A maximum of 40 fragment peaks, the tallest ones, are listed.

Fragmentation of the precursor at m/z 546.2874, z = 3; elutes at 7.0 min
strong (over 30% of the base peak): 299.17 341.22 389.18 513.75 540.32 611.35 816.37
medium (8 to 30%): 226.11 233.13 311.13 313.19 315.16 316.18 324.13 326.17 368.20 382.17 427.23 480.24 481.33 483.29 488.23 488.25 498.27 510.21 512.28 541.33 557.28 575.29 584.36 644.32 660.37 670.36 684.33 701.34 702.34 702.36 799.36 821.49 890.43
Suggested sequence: IVQAAGAPIDGVGFQGH - 99%
Modified residues: none | Monoisotopic mass: 1635.8369 Da | Error: +2.1 ppm | Intensity explained: 43% | Bonds covered: 8 of 16 | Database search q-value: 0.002 | From protein: Beta-xylanase (CHGG_00030, Q2HIC4) | Protein positions: 209-225 | Protein's organism: Chaetomium globosum | Peptide ends: one end was not made by the enzyme | Stretches of unproven order: I1-Q3, P8-I9, V12-G13, F14-H17
Fragment annotation: y4 488.23 | y6 +VG 644.32 | y7 +G 701.34 | y8 +D 816.37 | y10²⁺ +PI 513.75 | b3 +IVQ 341.22 | b5 +AA 483.29 | b6 +G 540.32 | b7 +A 611.35 | b9 +PI 821.49 | y3-NH3 324.13 | internal VQA 299.17 | internal PID 326.17

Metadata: The sample was sourced from Chaetomium globosum. Sample conditions: material: secretome; medium: Mandels medium with 10 g/L arabinoxylan; extract: streptavidin bead pull-down, tryptic digest. Proteins were proteolysed with trypsin. Instrument used: timsTOF HT.